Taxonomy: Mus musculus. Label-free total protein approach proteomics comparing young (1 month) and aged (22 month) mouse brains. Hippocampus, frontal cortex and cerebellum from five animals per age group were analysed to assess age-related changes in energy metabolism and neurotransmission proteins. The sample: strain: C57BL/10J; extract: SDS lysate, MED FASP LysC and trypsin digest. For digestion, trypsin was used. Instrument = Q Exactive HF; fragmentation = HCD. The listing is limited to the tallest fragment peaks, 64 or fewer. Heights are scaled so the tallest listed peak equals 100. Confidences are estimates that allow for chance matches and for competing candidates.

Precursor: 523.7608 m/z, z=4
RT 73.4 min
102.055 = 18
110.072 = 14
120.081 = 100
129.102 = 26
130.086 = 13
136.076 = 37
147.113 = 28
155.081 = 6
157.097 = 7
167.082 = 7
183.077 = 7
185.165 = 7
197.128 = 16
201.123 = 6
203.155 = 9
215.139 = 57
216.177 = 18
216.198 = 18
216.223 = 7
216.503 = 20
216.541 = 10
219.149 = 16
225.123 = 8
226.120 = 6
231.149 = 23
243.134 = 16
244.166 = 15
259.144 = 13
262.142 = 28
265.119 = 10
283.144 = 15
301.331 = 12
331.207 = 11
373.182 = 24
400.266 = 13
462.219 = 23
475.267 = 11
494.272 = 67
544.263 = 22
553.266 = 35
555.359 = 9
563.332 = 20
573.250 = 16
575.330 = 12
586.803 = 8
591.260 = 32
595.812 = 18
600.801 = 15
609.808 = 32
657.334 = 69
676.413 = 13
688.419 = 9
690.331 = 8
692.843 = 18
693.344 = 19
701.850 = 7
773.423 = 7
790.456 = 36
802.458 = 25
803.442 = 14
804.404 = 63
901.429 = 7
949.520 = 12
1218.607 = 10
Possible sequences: {"EYLMRAHFGLPSVEAEDK": 0.90, "ELYMRAHFGLPSVEAEDK": 0.05}
PTMs: none
Intensity explained: 39%
Backbone bonds with an ion: 9 of 17
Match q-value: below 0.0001
From protein: AP-1 complex subunit mu-1 (Ap1m1, P35585)
Position in protein: 353-370
Organism: Mus musculus
Neutral mass: 2091.014 Da
Order not fixed by the main ion series: E1-R5, A6-H7, F8-G9, P11-S12, A15-E16
Peak labels for the first candidate:
- immonium F, 120.081
- immonium Y, 136.076
- b9²⁺, 553.266
- b10²⁺, 609.808
- y5, 591.260
- y2, 262.142
- y1, 147.113
- y1-H2O, 129.102
- y4, 462.219
- b5, 693.344
- a1, 102.055
- b12-H2O²⁺, 692.843
- y5-H2O, 573.250
- b10-H2O²⁺, 600.801
- immonium H, 110.072
- y1-NH3, 130.086
- b10, 1218.607
- a2, 265.119
- y6, 690.331
- b12²⁺, 701.850
- b7, 901.429